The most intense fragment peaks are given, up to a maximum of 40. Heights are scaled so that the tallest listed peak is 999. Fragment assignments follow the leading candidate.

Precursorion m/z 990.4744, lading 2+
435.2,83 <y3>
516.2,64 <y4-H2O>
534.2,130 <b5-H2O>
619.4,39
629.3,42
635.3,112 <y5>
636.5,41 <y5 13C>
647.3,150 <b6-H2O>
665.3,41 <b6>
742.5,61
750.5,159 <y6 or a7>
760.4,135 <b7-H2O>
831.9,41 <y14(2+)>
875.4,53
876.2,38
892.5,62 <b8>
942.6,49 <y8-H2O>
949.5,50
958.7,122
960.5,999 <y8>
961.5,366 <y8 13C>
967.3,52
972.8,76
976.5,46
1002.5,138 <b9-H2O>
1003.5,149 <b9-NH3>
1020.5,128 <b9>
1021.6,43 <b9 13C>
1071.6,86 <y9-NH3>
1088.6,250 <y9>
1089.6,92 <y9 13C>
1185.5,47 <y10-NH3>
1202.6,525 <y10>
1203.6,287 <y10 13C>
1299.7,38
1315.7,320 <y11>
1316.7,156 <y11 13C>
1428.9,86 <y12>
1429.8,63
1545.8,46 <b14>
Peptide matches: {"ETSSM(ox)IINQPLDTVEMR": 0.99}
Chemical formula: C81H138N22O31S2
Monoisotopic mass: 1978.9340 Da
Precursor mass error: +0.1 ppm
Cleavages seen: 8 of 16
Observed mass: 1978.934 Da

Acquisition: Species in the dataset: Bathymodiolus thermophilus and Bathymodiolus azoricus. Sample conditions: material: gill tissue. The sample was digested using trypsin. Low-resolution MS/MS; allow 0.5 m/z on fragment masses.